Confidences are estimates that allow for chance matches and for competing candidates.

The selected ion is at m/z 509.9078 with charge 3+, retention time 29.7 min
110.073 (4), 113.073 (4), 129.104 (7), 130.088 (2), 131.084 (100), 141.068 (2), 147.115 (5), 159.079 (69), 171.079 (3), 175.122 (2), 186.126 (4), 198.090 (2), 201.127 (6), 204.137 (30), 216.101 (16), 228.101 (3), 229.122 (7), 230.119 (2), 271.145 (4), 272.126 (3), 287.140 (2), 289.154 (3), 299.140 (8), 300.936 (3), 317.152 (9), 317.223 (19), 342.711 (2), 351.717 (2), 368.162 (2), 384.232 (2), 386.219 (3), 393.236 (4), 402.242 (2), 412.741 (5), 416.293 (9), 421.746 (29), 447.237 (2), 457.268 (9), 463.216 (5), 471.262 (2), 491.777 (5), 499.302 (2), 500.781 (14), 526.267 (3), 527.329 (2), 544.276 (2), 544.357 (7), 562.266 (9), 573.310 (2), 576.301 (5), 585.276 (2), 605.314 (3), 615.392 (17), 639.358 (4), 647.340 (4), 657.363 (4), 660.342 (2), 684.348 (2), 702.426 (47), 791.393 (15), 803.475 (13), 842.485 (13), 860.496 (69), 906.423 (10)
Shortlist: {"HPAALDM(ox)DVDNTGR": 0.90}
Mods: oxidation on M7; Elemental formula: C61H98N20O24S; Bond coverage: 4 of 13; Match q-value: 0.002; Protein match: Formate--tetrahydrofolate ligase (fhs, A0A2X0RNJ5); Residues: 540-553; Protein's organism: Brochothrix thermosphacta
Peak labels: 562.27 (y5), 110.07 (Imm-H), 605.31 (b6), 447.24 (y4), 175.12 (y1)

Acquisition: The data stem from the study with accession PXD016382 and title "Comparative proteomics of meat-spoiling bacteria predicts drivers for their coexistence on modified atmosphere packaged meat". The sample: material: bacterial cells; medium: meat simulation medium; time: exponential growth phase. Digested with trypsin. Fragmentation: HCD; instrument: Q Exactive HF-X.